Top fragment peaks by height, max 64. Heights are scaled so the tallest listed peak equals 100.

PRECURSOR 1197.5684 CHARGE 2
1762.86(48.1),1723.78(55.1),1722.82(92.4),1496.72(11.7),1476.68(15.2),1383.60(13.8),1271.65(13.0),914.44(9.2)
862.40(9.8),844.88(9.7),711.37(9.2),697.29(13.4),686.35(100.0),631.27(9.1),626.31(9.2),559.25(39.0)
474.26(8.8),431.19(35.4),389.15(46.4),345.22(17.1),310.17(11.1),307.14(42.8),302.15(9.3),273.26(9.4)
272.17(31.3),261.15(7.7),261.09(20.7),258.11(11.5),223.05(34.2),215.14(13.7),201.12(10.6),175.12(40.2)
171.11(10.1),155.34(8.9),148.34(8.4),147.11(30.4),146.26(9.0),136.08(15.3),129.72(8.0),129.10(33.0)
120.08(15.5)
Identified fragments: 1722.82: y14; 389.15: int MEQ; 307.14: y2; 559.25: b5; 431.19: b4; 129.10: y1-H2O; 147.11: y1; 120.08: Imm-F; 1383.60: y11; 697.29: y5; 1496.72: y12; 171.11: b2; 302.15: b3
Interpretation: AVMEQIPEINKESLDQFDC(+57.02)K [99%]
Modifications: carbamidomethylation on C19
Formula: C102H164N26O36S2
Precursor mass error: -0.9 ppm
Share of listed intensity explained: 42%
Cleavages seen: 10 of 19
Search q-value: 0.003
From protein: Exportin-5 (Xpo5, Q924C1)
Location: 1113-1132
Organism: Mus musculus
Measured neutral mass: 2393.122 Da
Stretches of unproven order: A1-V2, P7-E8, N10-D15, Q16-D18

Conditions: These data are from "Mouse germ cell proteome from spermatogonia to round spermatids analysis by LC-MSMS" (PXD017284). Sample from Mus musculus. Cleavage enzyme: trypsin. How were the spectra acquired? On Q Exactive HF, using HCD.